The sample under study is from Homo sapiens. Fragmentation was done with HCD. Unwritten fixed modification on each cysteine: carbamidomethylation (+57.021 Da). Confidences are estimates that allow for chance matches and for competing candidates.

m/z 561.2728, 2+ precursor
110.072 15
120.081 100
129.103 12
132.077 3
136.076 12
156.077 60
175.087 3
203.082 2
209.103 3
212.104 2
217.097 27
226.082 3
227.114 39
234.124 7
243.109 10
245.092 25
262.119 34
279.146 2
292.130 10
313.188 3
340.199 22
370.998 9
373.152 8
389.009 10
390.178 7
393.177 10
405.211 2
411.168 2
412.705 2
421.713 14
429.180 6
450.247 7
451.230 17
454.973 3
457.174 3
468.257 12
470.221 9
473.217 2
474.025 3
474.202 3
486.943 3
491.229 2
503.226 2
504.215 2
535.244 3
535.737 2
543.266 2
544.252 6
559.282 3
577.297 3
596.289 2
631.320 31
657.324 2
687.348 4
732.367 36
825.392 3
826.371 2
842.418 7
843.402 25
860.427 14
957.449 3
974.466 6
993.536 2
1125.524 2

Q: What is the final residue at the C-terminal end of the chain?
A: The residue is histidine (H).

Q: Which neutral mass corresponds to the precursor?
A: 1120.531 Da, found by subtracting 1.00728 from the m/z and multiplying the difference by 2.

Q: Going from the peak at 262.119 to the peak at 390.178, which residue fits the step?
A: The gap comes to 128.059. The residue that fits is glutamine (Q), residue mass 128.059.

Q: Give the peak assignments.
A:
110.072  imm H
120.081  imm F
136.076  imm Y
156.077  y1+
209.103  y2-H2O+
227.114  y2+
234.124  a2+
243.109  internal-NQ
245.092  b2-NH3+
262.119  b2+
292.130  internal-YQ
313.188  internal-QLA
340.199  y3+
373.152  b3-NH3+
390.178  b3+
393.177  internal-QTY
405.211  internal-YQL
421.713  y7-H2O++
450.247  y4-H2O+
451.230  y4-NH3+
468.257  y4+
473.217  b4-H2O+
474.202  b4-NH3+
491.229  b4+
631.320  y5+
732.367  y6+
842.418  y7-H2O+
843.402  y7-NH3+
860.427  y7+
957.449  y8-NH3+
974.466  y8+

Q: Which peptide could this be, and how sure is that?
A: FNQTYQLAH (confident)

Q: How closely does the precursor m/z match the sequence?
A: The theoretical m/z is 561.2724, which gives an error of +0.8 ppm.

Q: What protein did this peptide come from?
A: Tubulin--tyrosine ligase-like protein 12 (TTLL12, Q14166), residues 173 to 181.

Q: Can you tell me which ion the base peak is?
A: Peak m/z 120.081 -> imm F: the immonium ion of phenylalanine.